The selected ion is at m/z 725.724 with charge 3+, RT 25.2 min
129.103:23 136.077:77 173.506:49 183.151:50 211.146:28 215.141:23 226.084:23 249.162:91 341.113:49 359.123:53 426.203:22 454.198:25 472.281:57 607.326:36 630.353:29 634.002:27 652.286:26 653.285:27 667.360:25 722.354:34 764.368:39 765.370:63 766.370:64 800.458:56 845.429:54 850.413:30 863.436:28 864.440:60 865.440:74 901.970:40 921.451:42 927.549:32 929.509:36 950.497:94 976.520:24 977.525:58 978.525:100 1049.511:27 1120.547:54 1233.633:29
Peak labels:
472.281 → y4
630.353 → y6 +SA
800.458 → y8 +GI
929.509 → y9 +E
129.103 → y1-H2O
Sequence: PSSSGMKPFLTLEGISAPLDK
Match probability: 60%
Neutral mass: 2174.150 Da

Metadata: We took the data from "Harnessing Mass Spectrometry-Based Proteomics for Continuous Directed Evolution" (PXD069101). Material from Saccharomyces cerevisiae was analysed. The sample: method: nano C18 LC, Orbitrap Fusion DDA, label-free. For digestion, trypsin was used. MS2 fragmentation method: HCD.